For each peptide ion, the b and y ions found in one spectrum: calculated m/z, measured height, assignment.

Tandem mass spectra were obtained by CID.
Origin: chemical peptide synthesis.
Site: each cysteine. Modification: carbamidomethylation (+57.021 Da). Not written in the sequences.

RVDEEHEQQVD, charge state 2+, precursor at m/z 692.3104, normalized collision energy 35
233.113 | 5 <y_2>; 256.177 | 4 <b_2>; 315.148 | 1 <b_5++>; 361.172 | 11 <y_3>; 371.204 | 41 <b_3>
378.170 | 1 <y_6++>; 383.678 | 9 <b_6++>; 448.199 | 23 <b_7++>; 489.230 | 13 <y_4>; 500.246 | 35 <b_4>
507.212 | 1 <y_8++>; 512.228 | 138 <b_8++>; 564.726 | 1 <y_9++>; 576.257 | 999 <b_9++>; 614.260 | 1 <y_10++>
618.273 | 29 <y_5>; 625.792 | 759 <b_10++>; 629.289 | 57 <b_5>; 755.332 | 33 <y_6>; 766.348 | 103 <b_6>
884.374 | 14 <y_7>; 895.390 | 123 <b_7>; 1013.417 | 24 <y_8>; 1023.449 | 103 <b_8>; 1128.444 | 4 <y_9>
1151.508 | 8 <b_9>; 1227.512 | 1 <y_10>; 1250.576 | 1 <b_10>

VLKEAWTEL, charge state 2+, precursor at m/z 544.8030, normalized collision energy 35
213.160 | 264 <b_2>; 261.145 | 117 <y_2>; 271.171 | 6 <b_5++>; 341.255 | 107 <b_3>; 362.192 | 439 <y_3>
364.211 | 5 <b_6++>; 414.734 | 44 <b_7++>; 470.297 | 438 <b_4>; 479.256 | 841 <b_8++>; 495.269 | 31 <y_8++>
548.271 | 1 <y_4>; 619.309 | 34 <y_5>; 727.414 | 905 <b_6>; 748.351 | 222 <y_6>; 828.461 | 418 <b_7>
876.446 | 999 <y_7>; 957.504 | 365 <b_8>; 989.530 | 90 <y_8>

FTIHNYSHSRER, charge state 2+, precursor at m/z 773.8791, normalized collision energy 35
249.123 | 28 <b_2>; 304.162 | 189 <y_2>; 362.207 | 92 <b_3>; 432.206 | 40 <b_7++>; 460.263 | 52 <y_3>
499.266 | 290 <b_4>; 524.750 | 40 <y_8++>; 544.251 | 13 <b_9++>; 547.295 | 88 <y_4>; 593.279 | 386 <y_9++>
613.309 | 477 <b_5>; 622.302 | 69 <b_10++>; 649.821 | 480 <y_10++>; 684.354 | 335 <y_5>; 686.823 | 240 <b_11++>
700.345 | 310 <y_11++>; 776.373 | 23 <b_6>; 863.405 | 235 <b_7>; 934.449 | 180 <y_7>; 1000.464 | 180 <b_8>
1048.492 | 239 <y_8>; 1087.496 | 56 <b_9>; 1185.551 | 99 <y_9>; 1243.597 | 96 <b_10>; 1298.635 | 17 <y_10>
1372.639 | 999 <b_11>; 1399.682 | 18 <y_11>

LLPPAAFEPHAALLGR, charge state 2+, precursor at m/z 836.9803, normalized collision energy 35
324.228 | 1 <b_3>; 345.224 | 2 <y_3>; 417.751 | 1 <y_8++>; 421.281 | 1 <b_4>; 458.309 | 2 <y_4>
482.272 | 2 <y_9++>; 492.318 | 1 <b_5>; 529.346 | 3 <y_5>; 537.293 | 1 <b_10++>; 563.355 | 7 <b_6>
572.811 | 1 <b_11++>; 591.325 | 1 <y_11++>; 600.383 | 2 <y_6>; 608.330 | 1 <b_12++>; 626.844 | 3 <y_12++>
675.370 | 7 <y_13++>; 710.424 | 6 <b_7>; 721.414 | 1 <b_14++>; 723.896 | 999 <y_14++>; 737.442 | 2 <y_7>
780.438 | 9 <y_15++>; 839.466 | 1 <b_8>; 936.519 | 1 <b_9>; 963.537 | 8 <y_9>; 1073.578 | 3 <b_10>
1110.605 | 14 <y_10>; 1144.615 | 2 <b_11>; 1181.643 | 7 <y_11>; 1215.652 | 4 <b_12>; 1252.680 | 1 <y_12>
1328.736 | 2 <b_13>; 1349.732 | 15 <y_13>; 1441.820 | 3 <b_14>; 1446.785 | 6 <y_14>; 1498.842 | 2 <b_15>

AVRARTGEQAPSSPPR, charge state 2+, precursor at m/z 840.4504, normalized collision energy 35
327.214 | 88 <b_3>; 369.224 | 290 <y_3>; 398.251 | 49 <b_4>; 421.236 | 23 <b_8++>; 456.257 | 90 <y_4>
485.265 | 44 <b_9++>; 513.254 | 103 <y_10++>; 543.289 | 12 <y_5>; 554.352 | 192 <b_5>; 612.826 | 109 <b_12++>
640.341 | 482 <y_6>; 641.829 | 214 <y_12++>; 655.400 | 44 <b_6>; 656.342 | 331 <b_13++>; 677.347 | 327 <y_13++>
704.868 | 329 <b_14++>; 711.378 | 308 <y_7>; 712.421 | 593 <b_7>; 753.395 | 999 <b_15++>; 755.398 | 103 <y_14++>
804.932 | 355 <y_15++>; 968.480 | 63 <y_9>; 969.522 | 201 <b_9>; 1025.501 | 217 <y_10>; 1040.560 | 162 <b_10>
1126.549 | 450 <y_11>; 1224.644 | 77 <b_12>; 1282.650 | 93 <y_12>; 1311.676 | 174 <b_13>; 1353.687 | 166 <y_13>
1505.782 | 25 <b_15>

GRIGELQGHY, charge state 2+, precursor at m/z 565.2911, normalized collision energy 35
182.081 | 27 <y_1>; 214.130 | 49 <b_2>; 257.143 | 4 <b_5++>; 309.156 | 2 <y_5++>; 319.140 | 140 <y_2>
327.214 | 20 <b_3>; 376.162 | 166 <y_3>; 384.235 | 147 <b_4>; 402.188 | 18 <y_7++>; 406.225 | 10 <b_8++>
458.730 | 12 <y_8++>; 474.754 | 999 <b_9++>; 504.220 | 42 <y_4>; 513.278 | 171 <b_5>; 536.780 | 10 <y_9++>
617.304 | 116 <y_5>; 626.362 | 118 <b_6>; 746.347 | 13 <y_6>; 754.421 | 410 <b_7>; 803.368 | 41 <y_7>
811.442 | 448 <b_8>; 916.452 | 61 <y_8>; 948.501 | 61 <b_9>

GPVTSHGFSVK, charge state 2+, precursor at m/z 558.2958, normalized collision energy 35
246.181 | 37 <y_2>; 254.150 | 101 <b_3>; 269.155 | 9 <y_5++>; 290.148 | 20 <b_6++>; 333.213 | 137 <y_3>
337.685 | 94 <y_6++>; 355.198 | 109 <b_4>; 381.201 | 40 <y_7++>; 392.193 | 21 <b_8++>; 431.725 | 227 <y_8++>
435.709 | 56 <b_9++>; 442.230 | 58 <b_5>; 480.282 | 261 <y_4>; 481.259 | 186 <y_9++>; 485.243 | 65 <b_10++>
537.303 | 462 <y_5>; 579.289 | 175 <b_6>; 636.310 | 67 <b_7>; 674.362 | 429 <y_6>; 761.394 | 610 <y_7>
783.378 | 179 <b_8>; 862.442 | 999 <y_8>; 870.410 | 99 <b_9>; 961.510 | 224 <y_9>; 969.479 | 281 <b_10>

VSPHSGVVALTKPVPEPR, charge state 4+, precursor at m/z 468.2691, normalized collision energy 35
136.589 | 1 <y_2++>; 175.119 | 13 <y_1>; 187.108 | 205 <b_2>; 201.111 | 3 <y_3++>; 211.113 | 5 <b_4++>
249.637 | 218 <y_4++>; 272.172 | 363 <y_2>; 283.140 | 18 <b_6++>; 299.171 | 2 <y_5++>; 332.674 | 122 <b_7++>
346.210 | 109 <y_9+++>; 347.698 | 72 <y_6++>; 369.889 | 220 <y_10+++>; 382.208 | 379 <b_8++>; 392.896 | 17 <b_12+++>
401.214 | 20 <y_3>; 402.912 | 643 <y_11+++>; 411.745 | 83 <y_7++>; 417.727 | 254 <b_9++>; 421.219 | 25 <b_4>
425.247 | 79 <b_13+++>; 435.934 | 11 <y_12+++>; 454.942 | 15 <y_13+++>; 458.270 | 106 <b_14+++>; 462.269 | 49 <y_8++>
474.269 | 47 <b_10++>; 483.952 | 12 <y_14+++>; 490.621 | 24 <b_15+++>; 498.267 | 260 <y_4>; 508.251 | 6 <b_5>
518.811 | 737 <y_9++>; 524.793 | 38 <b_11++>; 529.639 | 204 <y_15+++>; 533.635 | 118 <b_16+++>; 554.330 | 999 <y_10++>
565.273 | 42 <b_6>; 565.986 | 17 <b_17+++>; 588.840 | 65 <b_12++>; 591.000 | 660 <y_17+++>; 597.336 | 4 <y_5>
603.864 | 188 <y_11++>; 637.367 | 31 <b_13++>; 653.398 | 28 <y_12++>; 664.341 | 401 <b_7>; 681.909 | 17 <y_13++>
686.901 | 269 <b_14++>; 694.388 | 270 <y_6>; 725.425 | 72 <y_14++>; 735.427 | 99 <b_15++>; 763.410 | 149 <b_8>
793.954 | 7 <y_15++>; 799.949 | 3 <b_16++>; 822.483 | 3 <y_7>; 834.447 | 63 <b_9>; 848.475 | 30 <b_17++>
923.531 | 1 <y_8>; 947.531 | 5 <b_10>; 1048.579 | 8 <b_11>; 1176.674 | 1 <b_12>